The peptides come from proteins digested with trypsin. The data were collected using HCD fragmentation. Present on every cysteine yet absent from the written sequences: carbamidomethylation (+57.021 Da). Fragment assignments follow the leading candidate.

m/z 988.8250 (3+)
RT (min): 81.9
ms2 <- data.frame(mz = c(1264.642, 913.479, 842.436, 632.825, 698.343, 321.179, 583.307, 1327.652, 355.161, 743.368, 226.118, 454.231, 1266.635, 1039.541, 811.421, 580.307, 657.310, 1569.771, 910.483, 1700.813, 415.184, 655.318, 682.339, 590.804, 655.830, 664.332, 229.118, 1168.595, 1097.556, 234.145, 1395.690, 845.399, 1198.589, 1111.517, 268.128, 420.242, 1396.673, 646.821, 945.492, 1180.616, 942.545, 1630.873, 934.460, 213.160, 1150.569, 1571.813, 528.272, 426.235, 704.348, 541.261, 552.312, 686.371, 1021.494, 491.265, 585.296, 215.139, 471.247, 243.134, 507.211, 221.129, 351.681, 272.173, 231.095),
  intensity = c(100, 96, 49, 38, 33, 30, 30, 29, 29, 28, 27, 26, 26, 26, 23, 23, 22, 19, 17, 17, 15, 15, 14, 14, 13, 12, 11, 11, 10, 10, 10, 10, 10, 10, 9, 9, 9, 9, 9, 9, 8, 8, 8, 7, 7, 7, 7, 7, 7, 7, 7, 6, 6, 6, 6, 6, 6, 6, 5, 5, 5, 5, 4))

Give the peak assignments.
- internal VL, 213.16
- internal IT, 215.14
- internal PQ, 226.12
- b2+, 229.12
- internal TE, 231.10
- y2+, 234.15
- internal EL, 243.13
- y3+, 321.18
- internal PQE, 355.16
- internal PSTE, 415.18
- y4+, 420.24
- internal PQEV, 454.23
- a5+, 552.31
- b5+, 580.31
- y5+, 583.31
- b11-H2O++, 590.80
- y11++, 632.83
- b12-H2O++, 655.32
- internal PSTELE, 657.31
- b12++, 664.33
- internal PQEVLD, 682.34
- y6+, 698.34
- b6+, 743.37
- y7+, 811.42
- b7+, 842.44
- y8+, 910.48
- b8+, 913.48
- y16++, 934.46
- y9+, 1039.54
- b10+, 1097.56
- y10-NH3+, 1150.57
- b11-H2O+, 1180.62
- b11+, 1198.59
- y11+, 1264.64
- b12+, 1327.65
- y12+, 1395.69
- b14+, 1569.77
- b15+, 1700.81

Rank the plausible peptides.
DITLHYVAPSTELEMPQEVLDYVSSK 99%

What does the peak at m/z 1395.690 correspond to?
The peak at m/z 1395.690 is assigned to y12+, which represents the last 12 residues (MPQEVLDYVSSK), charge 1+.

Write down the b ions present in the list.
b2, b5, b6, b7, b8, b10, b11, b12, b14 and b15.

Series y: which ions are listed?
y2, y3, y4, y5, y6, y7, y8, y9, y11, y12 and y16.

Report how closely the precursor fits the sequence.
+1.9 ppm, based on a calculated m/z of 988.8231.